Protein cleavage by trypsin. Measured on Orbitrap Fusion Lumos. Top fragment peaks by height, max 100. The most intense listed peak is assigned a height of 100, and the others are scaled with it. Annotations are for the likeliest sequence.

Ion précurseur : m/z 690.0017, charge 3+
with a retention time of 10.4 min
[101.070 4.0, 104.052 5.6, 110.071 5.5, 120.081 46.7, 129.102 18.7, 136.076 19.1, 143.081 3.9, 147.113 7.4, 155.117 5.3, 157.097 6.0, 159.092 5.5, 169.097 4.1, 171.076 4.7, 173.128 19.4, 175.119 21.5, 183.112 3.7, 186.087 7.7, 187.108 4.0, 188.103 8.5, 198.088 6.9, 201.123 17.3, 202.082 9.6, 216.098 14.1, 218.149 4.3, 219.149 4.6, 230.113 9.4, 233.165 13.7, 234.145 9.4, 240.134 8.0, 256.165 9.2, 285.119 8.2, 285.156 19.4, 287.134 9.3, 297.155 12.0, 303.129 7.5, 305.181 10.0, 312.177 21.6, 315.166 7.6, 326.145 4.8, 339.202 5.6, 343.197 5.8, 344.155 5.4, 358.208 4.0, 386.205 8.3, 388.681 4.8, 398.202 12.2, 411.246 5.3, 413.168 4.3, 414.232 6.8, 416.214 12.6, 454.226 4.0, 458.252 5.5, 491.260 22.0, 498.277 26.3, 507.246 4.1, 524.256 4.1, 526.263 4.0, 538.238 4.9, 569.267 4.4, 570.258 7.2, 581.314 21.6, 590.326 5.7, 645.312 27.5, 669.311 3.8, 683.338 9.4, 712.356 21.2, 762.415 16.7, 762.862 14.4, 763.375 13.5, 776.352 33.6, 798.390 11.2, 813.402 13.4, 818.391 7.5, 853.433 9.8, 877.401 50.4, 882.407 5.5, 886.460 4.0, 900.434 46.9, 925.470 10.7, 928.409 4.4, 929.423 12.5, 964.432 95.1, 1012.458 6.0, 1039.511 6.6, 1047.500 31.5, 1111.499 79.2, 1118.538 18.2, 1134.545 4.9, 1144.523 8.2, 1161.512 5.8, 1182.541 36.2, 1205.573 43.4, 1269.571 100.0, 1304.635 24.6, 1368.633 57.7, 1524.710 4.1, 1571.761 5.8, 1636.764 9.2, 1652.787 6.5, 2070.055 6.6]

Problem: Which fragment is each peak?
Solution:
175.119: y1 +R
312.177: y2 +H
411.246: y3 +V
498.277: y4 +S
645.312: y5 +M[+15.9949]
776.352: y6 +M
388.681: y6²⁺
877.401: y7 +T
964.432: y8 +S
1111.499: y9 +F
1182.541: y10 +A
1269.571: y11 +S
1368.633: y12 +V
762.862: y14²⁺ +GV
1652.787: y15 +Q
201.123: b2 +LS
315.166: b3 +N
416.214: b4 +T
886.460: b9
581.314: y5-CH4SO
712.356: y6-CH4SO
813.402: y7-CH4SO
900.434: y8-CH4SO
1047.500: y9-CH4SO
1118.538: y10-CH4SO
1205.573: y11-CH4SO
1304.635: y12-CH4SO
183.112: b2-H2O
297.155: b3-H2O
398.202: b4-H2O
526.263: b5-H2O
683.338: b7-NH3
173.128: a2
129.102: internal GV-CO
157.097: internal GV
169.097: internal VS-H2O
186.087: internal QG
187.108: internal VS
188.103: internal NT-CO
198.088: internal NT-H2O
202.082: internal SN
216.098: internal NT
230.113: internal TQ
256.165: internal GVV
285.119: internal SNT-H2O
285.156: internal QGV
287.134: internal TQG
303.129: internal SNT
326.145: internal NTQ-H2O
343.197: internal GVVS
344.155: internal NTQ
386.205: internal TQGV
101.070: imm Q
104.052: imm M
110.071: imm H
120.081: imm F

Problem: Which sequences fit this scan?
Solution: {"LSNTQGVVSAFSTMM[+15.9949]SVHR": "confident, 98%"}